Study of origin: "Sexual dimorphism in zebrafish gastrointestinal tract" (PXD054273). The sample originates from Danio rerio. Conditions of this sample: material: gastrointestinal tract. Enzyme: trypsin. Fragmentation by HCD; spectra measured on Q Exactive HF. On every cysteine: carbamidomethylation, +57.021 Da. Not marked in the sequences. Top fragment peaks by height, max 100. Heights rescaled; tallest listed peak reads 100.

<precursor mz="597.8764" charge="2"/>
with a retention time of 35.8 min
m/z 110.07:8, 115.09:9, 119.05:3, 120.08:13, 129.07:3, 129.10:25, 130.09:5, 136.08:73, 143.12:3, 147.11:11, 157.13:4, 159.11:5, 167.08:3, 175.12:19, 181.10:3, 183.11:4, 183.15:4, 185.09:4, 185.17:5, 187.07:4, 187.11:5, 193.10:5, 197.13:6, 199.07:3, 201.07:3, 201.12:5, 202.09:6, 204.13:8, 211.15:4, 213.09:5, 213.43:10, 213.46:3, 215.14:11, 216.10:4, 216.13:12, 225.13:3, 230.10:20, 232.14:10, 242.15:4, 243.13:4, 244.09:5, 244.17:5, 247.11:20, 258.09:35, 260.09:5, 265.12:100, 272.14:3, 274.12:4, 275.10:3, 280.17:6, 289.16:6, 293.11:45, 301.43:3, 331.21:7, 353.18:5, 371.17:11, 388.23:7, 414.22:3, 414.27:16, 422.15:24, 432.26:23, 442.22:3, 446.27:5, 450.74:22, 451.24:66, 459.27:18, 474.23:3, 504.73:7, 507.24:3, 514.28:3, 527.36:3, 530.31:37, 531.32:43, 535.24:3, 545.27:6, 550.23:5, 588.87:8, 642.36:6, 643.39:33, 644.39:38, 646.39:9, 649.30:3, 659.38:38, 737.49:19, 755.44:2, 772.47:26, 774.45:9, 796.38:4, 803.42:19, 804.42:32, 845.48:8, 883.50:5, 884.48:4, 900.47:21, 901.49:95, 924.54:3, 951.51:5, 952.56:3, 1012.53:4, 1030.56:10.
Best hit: ELSKPLLPLGK
Assignment confidence: high
Modified residues: none
Formula: C56H99N13O15
Theoretical neutral mass: 1193.7384 Da
Precursor error: -0.1 ppm
Bonds covered: 6 of 10
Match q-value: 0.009
Source protein: Eukaryotic translation initiation factor 4 gamma 1-like isoform X1 (eif4g1b, A0AC58HE06)
Position in protein: 1453-1463
Species: Danio rerio
Measured neutral mass: 1193.738 Da
Explained peaks: y1 = 147.11; y2 = 204.13; y4 = 414.27; y5 = 527.36; y7 = 737.49; b2 = 243.13; y1-18 = 129.10; y1-17 = 130.09; y2-17 = 187.11; b2-18 = 225.13; a2 = 215.14; precursor-18^2+ = 588.87
Probably co-isolated: YEELQVTVGR (2+), giving y1 = 175.12; y2 = 232.14; b2 = 293.11; y3 = 331.21; b3 = 422.15; y4 = 432.26; b4 = 535.24; y6 = 659.38; y7 = 772.47; y9 = 1030.56